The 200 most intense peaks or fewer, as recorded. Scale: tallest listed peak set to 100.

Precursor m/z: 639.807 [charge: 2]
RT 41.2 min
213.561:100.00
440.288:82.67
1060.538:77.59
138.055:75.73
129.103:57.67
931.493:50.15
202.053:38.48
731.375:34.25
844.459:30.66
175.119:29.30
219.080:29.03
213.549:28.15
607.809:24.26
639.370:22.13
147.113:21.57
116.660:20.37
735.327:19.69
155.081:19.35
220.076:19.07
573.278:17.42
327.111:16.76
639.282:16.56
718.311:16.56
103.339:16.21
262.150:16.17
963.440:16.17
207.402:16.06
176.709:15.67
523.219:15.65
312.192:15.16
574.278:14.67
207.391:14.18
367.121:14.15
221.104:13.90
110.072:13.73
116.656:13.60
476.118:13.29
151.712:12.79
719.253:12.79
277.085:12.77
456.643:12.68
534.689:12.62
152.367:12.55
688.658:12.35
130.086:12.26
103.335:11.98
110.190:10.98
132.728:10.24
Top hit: AM(+15.99)ESLM(+31.99)QPPVK (90%)
Modified residues: oxidation on M2 and dioxidation on M6 | Chemical formula: C53H91N13O19S2 | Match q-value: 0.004 | Taxon: Stylophora pistillata | Observed mass: 1277.599 Da
Peaks accounted for: y4 (440.29), y9 (1060.54), y1-H2O (129.10), y8 (931.49), y6 (731.38), y7 (844.46), b2 (219.08), precursor-CH4SO++ (607.81), y1 (147.11), b2-CH4SO (155.08), y1-NH3 (130.09)

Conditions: The sample was prepared from Stylophora pistillata. Experimental condition: material: skeleton (cleaned skeletal powder); treatment: BS3 cross-linking; extract: EDTA-soluble skeletal organic matrix. Digestion of the proteins employed trypsin. Measurements were performed with Q Exactive HF as the instrument.